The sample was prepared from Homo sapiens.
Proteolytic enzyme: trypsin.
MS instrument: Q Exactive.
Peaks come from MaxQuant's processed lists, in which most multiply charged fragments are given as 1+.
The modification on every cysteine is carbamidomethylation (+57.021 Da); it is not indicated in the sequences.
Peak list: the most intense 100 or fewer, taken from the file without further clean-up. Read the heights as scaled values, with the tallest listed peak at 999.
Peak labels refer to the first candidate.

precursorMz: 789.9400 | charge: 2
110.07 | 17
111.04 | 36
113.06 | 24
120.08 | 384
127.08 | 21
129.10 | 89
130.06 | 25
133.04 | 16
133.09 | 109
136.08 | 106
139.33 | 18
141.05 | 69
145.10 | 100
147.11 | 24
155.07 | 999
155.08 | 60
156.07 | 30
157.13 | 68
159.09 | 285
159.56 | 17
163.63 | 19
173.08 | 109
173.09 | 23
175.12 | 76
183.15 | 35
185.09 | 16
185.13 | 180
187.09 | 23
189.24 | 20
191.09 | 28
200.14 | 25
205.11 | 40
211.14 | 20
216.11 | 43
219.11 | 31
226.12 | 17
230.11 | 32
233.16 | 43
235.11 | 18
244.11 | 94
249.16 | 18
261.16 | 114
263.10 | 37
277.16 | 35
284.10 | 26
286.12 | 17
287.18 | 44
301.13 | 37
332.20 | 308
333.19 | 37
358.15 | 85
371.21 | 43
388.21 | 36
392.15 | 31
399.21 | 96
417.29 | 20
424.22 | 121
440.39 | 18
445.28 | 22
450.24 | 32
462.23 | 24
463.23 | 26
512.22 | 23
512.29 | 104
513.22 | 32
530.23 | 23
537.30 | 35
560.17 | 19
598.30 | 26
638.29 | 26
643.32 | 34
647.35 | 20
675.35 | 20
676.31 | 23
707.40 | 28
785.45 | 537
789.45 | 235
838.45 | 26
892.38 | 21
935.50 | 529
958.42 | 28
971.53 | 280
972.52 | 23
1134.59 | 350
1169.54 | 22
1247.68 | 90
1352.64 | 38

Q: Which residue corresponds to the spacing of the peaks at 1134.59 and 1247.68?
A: The gap is 113.09, which matches leucine or isoleucine (L/I), residue mass 113.08.

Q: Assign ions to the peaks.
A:
175.12,y1 +R
333.19,y3 +SA
462.23,y4 +E
785.45,y7 +PLL
971.53,y8 +W
1134.59,y9 +Y
1247.68,y10 +L
185.13,b2 +IA
332.20,b3 +F
445.28,b4 +L
157.13,a2
417.29,a4
424.22,FLY internal
120.08,Imm-F
136.08,Imm-Y
159.09,Imm-W

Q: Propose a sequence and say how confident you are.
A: IAFLYWPLLESAR
Certainty: 99%
Could also be: n/a

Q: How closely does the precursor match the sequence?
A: The deviation from the calculated m/z of 789.9376 is +3.1 ppm.

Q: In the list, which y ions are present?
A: y1, y3, y4, y7, y8, y9 and y10.